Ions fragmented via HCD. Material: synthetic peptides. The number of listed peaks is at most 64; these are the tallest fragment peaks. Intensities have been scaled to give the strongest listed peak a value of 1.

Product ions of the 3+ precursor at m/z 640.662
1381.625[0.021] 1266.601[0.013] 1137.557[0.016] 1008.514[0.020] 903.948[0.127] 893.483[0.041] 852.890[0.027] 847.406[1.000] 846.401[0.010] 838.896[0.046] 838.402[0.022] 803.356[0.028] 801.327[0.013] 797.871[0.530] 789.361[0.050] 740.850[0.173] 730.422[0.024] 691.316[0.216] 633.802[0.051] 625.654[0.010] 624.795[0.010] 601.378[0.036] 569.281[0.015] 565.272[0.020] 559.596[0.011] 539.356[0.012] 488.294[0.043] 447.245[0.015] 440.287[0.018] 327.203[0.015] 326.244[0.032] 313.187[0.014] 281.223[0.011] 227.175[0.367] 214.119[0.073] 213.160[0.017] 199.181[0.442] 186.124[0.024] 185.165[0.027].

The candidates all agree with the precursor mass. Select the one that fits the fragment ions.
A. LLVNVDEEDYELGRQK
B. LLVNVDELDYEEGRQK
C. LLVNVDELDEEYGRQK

The peptide is LLVNVDEEDYELGRQK (A).

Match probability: 99%
Explained peaks: internal LV-CO 185.17 | internal VN-CO 186.12 | a2 199.18 | internal LV 213.16 | internal VN 214.12 | b2 227.18 | internal VNV 313.19 | b3 326.24 | internal LVN 327.20 | b4 440.29 | y7++ 447.25 | y4 488.29 | b5 539.36 | y14+++ 565.27 | y9++ 569.28 | y5 601.38 | y10-H2O++ 624.80 | y10++ 633.80 | y11++ 691.32 | y6 730.42 | y12++ 740.85 | y13-NH3++ 789.36 | y13++ 797.87 | y14-H2O++ 838.40 | y14-NH3++ 838.90 | y14++ 847.41 | y7 893.48 | y15++ 903.95 | y8 1008.51 | y9 1137.56 | y10 1266.60 | y11 1381.63